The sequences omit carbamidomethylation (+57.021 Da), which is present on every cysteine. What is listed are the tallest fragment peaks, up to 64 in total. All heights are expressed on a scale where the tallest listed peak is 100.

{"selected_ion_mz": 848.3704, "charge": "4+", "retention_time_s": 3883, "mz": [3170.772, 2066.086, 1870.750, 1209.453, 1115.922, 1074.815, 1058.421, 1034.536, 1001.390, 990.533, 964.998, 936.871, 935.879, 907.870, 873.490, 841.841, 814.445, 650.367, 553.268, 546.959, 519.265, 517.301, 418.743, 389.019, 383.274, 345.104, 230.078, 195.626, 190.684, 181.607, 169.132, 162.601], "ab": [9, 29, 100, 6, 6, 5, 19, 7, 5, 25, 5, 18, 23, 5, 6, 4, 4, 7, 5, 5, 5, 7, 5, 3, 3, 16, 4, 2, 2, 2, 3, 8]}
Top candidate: GLPVAHNIATGEDNMGDDEDNNRYCDLQEK (about even)
Assigned peaks: [(230.078, "internal DN"), (517.301, "y4"), (519.265, "internal PVAHN"), (873.490, "b9"), (935.879, "y15^2"), (1001.390, "y16^2"), (1058.421, "y17^2"), (1115.922, "y18^2"), (1870.750, "y15")]

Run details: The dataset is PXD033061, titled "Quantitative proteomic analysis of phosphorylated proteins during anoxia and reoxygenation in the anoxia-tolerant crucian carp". The sample is from Carassius carassius. The study asks how protein phosphorylation in the brain and liver of the anoxia-tolerant crucian carp changes during anoxia and reoxygenation. Fish were kept 5 days in normoxia, 5 days in anoxia, or 5 days in anoxia followed by 1 day of reoxygenation, and phosphopeptides were quantified label-free. This deposit holds only brain runs. Conditions of this sample: material: brain; extract: phosphopeptides (TiO2 enrichment). Digestion of the proteins employed trypsin. Acquisition instrument: Q Exactive.